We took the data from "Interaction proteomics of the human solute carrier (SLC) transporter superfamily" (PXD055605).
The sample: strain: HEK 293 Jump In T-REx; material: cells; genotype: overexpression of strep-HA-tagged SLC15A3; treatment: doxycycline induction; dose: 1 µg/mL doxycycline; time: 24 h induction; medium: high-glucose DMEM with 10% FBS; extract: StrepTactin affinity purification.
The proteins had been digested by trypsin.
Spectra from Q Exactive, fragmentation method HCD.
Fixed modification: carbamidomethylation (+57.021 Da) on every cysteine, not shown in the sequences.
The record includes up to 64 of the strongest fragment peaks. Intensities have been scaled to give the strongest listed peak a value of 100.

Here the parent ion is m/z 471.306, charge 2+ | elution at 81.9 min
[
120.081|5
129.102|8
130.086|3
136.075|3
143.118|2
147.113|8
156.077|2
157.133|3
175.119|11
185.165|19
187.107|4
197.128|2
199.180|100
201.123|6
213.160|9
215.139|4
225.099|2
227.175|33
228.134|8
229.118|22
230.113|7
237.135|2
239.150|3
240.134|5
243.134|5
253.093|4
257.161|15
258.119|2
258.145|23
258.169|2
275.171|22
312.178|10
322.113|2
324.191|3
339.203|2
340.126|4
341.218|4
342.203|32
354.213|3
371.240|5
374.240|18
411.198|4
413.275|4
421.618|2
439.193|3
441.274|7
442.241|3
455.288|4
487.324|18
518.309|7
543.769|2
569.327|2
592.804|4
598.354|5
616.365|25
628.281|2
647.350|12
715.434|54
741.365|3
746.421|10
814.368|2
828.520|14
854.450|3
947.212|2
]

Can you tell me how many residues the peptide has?
The peptide has 8 residues.

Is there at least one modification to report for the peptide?
No, none.

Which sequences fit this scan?
* LLVELVQK, probability 0.99

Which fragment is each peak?
147.113: y1; 275.171: y2; 374.240: y3; 487.324: y4; 616.365: y5; 715.434: y6; 828.520: y7; 227.175: b2; 455.288: b4; 129.102: y1-18; 130.086: y1-17; 257.161: y2-18; 258.145: y2-17; 598.354: y5-18; 199.180: a2; 185.165: LV-28 internal; 201.123: VE-28 internal; 213.160: LV internal; 215.139: EL-28 internal; 228.134: VQ internal; 229.118: VE internal; 243.134: EL internal; 324.191: LVE-18 internal; 341.218: LVQ internal; 342.203: LVE internal

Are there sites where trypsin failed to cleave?
Count: 0.

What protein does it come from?
DnaJ homolog subfamily C member 1 (DNAJC1, Q96KC8), residues 541 to 548.

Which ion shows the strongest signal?
The peak at m/z 199.180 belongs to a2, i.e. the first 2 residues (LL), charge 1+, minus CO.

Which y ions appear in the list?
y1, y2, y3, y4, y5, y6 and y7.